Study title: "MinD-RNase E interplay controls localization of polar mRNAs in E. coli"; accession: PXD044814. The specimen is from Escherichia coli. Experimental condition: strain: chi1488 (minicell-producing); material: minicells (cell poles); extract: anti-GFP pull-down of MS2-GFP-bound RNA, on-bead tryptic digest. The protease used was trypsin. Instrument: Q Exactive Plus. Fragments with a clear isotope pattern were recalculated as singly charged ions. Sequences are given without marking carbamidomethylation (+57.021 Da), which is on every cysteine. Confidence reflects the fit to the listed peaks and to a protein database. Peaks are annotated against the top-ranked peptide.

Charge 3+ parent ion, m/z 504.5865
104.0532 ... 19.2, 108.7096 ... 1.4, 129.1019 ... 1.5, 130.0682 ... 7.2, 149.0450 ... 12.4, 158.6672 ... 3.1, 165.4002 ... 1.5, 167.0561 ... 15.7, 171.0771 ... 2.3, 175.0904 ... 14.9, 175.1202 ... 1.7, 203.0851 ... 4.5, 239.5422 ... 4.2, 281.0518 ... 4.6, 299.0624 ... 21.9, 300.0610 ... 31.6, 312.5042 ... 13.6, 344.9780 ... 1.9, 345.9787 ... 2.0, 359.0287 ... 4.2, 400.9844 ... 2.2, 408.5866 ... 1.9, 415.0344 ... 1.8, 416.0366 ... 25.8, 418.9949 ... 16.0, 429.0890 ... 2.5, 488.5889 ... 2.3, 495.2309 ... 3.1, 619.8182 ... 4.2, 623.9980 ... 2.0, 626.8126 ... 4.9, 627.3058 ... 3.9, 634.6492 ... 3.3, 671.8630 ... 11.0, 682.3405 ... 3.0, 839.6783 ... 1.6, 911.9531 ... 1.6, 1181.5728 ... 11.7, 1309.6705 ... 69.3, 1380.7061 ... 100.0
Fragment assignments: 619.8182 -> y10++ | 1309.6705 -> y11+ | 1380.7061 -> y12+ | 203.0851 -> b2+ | 129.1019 -> y1-H2O+ | 682.3405 -> y12-NH3++ | 175.0904 -> a2+ | 104.0532 -> immonium M
Call: MAASRPYAETMRK
How sure: probable
Runners-up: nothing close
Modifications: none
Chemical formula: C63H106N20O19S2
Theoretical neutral mass: 1510.7385 Da
Bonds covered: 3 of 12
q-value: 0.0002
From protein: ATP synthase gamma chain (atpG, P0ABA8)
Position in protein: 39-51
Taxon: Escherichia coli
Observed mass: 1510.738 Da
Residues whose order the peaks leave open: S4-K13